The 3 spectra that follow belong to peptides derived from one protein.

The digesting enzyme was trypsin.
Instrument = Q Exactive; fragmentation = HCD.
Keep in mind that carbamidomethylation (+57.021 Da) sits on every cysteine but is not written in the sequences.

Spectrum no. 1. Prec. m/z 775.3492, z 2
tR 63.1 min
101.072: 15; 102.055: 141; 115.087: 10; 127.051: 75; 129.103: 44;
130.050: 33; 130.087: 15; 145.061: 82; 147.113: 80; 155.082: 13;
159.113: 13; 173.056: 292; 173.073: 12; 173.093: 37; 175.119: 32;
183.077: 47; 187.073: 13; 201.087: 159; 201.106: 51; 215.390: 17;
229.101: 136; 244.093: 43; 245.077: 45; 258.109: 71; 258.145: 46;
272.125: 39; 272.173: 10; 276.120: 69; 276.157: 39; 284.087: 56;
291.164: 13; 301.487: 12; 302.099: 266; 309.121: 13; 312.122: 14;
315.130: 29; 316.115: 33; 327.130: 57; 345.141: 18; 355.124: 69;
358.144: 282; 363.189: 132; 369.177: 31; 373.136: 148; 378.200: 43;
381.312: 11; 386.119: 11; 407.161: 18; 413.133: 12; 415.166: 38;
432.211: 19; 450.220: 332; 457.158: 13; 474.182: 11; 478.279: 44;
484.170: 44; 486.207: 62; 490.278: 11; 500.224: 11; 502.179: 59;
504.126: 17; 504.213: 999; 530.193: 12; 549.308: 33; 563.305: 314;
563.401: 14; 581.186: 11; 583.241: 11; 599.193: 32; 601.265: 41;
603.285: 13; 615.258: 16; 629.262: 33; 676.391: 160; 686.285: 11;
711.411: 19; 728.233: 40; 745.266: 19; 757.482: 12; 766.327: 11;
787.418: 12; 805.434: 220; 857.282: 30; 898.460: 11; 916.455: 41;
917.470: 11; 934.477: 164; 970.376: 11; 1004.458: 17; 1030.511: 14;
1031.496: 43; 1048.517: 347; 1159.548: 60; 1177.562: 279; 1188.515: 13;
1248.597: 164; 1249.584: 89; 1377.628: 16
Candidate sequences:
* GDEAENEEILSSEK, firm, 99%
Peak annotations: 147.113 = y1, 276.157 = y2, 363.189 = y3, 450.220 = y4, 563.305 = y5, 676.391 = y6, 805.434 = y7, 934.477 = y8, 1048.517 = y9, 1177.562 = y10, 1248.597 = y11, 173.056 = b2, 302.099 = b3, 373.136 = b4, 502.179 = b5, 745.266 = b7, 129.103 = y1-H2O, 130.087 = y1-NH3, 258.145 = y2-H2O, 432.211 = y4-H2O, 787.418 = y7-H2O, 1030.511 = y9-H2O, 1031.496 = y9-NH3, 1159.548 = y10-H2O, 284.087 = b3-H2O, 355.124 = b4-H2O, 484.170 = b5-H2O, 599.193 = b6-NH3, 728.233 = b7-NH3, 857.282 = b8-NH3, 145.061 = a2, 345.141 = a4, 474.182 = a5, 173.093 = int(EA-CO), 183.077 = int(EA-H2O), 201.087 = int(EA), 244.093 = int(EN), 245.077 = int(DE), 315.130 = int(AEN), 316.115 = int(DEA), 102.055 = imm. E

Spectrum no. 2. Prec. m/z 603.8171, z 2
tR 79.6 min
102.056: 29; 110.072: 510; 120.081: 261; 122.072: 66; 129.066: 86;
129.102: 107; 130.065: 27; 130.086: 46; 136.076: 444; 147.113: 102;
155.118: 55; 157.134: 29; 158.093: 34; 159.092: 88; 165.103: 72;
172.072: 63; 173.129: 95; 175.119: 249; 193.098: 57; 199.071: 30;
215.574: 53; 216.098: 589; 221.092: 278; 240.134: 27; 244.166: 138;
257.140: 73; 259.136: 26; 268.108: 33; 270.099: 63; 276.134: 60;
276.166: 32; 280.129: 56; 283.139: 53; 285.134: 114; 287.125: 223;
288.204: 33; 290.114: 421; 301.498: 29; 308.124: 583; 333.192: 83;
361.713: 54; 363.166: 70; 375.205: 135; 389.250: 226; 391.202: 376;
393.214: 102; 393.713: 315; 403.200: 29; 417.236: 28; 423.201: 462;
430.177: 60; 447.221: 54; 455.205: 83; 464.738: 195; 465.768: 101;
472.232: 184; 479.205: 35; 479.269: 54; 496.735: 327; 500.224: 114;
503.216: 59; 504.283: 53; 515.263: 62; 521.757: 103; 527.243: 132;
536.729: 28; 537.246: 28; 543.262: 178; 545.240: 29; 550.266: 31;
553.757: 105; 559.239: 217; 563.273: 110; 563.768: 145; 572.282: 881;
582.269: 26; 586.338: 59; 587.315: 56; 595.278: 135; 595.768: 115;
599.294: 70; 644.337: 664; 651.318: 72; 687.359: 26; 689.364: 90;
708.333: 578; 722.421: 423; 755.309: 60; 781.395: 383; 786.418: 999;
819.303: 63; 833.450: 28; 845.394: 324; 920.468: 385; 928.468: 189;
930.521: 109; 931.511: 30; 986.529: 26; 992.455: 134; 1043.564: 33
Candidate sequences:
* YGSLPGQM(ox)LPK, good, 90%
Peak annotations: 147.113 = y1, 244.166 = y2, 504.283 = y4, 689.364 = y6, 786.418 = y7, 393.713 = y7^2, 986.529 = y9, 1043.564 = y10, 221.092 = b2, 308.124 = b3, 129.102 = y1-H2O, 130.086 = y1-NH3, 722.421 = y7-CH4SO, 361.713 = y7-CH4SO^2, 290.114 = b3-H2O, 403.200 = b4-H2O, 193.098 = a2, 280.129 = a3, 283.139 = int(PGQ), 430.177 = int(PGQM(ox)), 543.262 = int(PGQM(ox)L), 136.076 = imm. Y

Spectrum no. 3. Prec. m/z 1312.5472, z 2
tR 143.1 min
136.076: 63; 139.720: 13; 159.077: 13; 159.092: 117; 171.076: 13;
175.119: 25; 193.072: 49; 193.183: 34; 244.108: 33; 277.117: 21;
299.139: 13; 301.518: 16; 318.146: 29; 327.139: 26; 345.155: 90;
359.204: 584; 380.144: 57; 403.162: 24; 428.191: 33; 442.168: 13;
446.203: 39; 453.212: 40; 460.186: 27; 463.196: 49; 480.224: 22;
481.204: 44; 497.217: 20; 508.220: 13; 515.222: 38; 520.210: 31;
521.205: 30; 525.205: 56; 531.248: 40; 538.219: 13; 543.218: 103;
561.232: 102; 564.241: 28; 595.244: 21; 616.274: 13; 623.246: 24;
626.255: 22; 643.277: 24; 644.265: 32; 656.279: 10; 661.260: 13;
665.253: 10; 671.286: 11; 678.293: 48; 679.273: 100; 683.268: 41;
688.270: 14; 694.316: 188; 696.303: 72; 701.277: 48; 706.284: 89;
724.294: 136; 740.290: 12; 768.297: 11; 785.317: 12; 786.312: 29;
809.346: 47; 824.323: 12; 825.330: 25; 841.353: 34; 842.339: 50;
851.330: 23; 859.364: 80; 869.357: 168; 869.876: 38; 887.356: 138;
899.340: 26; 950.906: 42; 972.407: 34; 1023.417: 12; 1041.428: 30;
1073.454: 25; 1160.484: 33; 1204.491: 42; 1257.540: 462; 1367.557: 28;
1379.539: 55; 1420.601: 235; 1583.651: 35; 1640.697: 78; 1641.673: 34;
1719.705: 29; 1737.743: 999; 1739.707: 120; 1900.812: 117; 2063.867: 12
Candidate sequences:
* TGWTDYYPGYYPSTYDYGDPSR, firm, 99%
Peak annotations: 175.119 = y1, 359.204 = y3, 531.248 = y5, 694.316 = y6, 809.346 = y7, 972.407 = y8, 1073.454 = y9, 1160.484 = y10, 1257.540 = y11, 1420.601 = y12, 1583.651 = y13, 1640.697 = y14, 1737.743 = y15, 1900.812 = y16, 950.906 = y16^2, 2063.867 = y17, 159.077 = b2, 345.155 = b3, 446.203 = b4, 561.232 = b5, 724.294 = b6, 887.356 = b7, 1041.428 = b9, 1204.491 = b10, 1367.557 = b11, 428.191 = b4-H2O, 543.218 = b5-H2O, 706.284 = b6-H2O, 1023.417 = b9-H2O, 696.303 = a6, 859.364 = a7, 244.108 = int(GW), 318.146 = int(YPG), 380.144 = int(TDY), 403.162 = int(WTD), 460.186 = int(GWTD), 136.076 = imm. Y, 159.092 = imm. W

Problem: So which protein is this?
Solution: Protein transport protein sec16 (SEC16A, A0A8V1A7G0, Gallus gallus).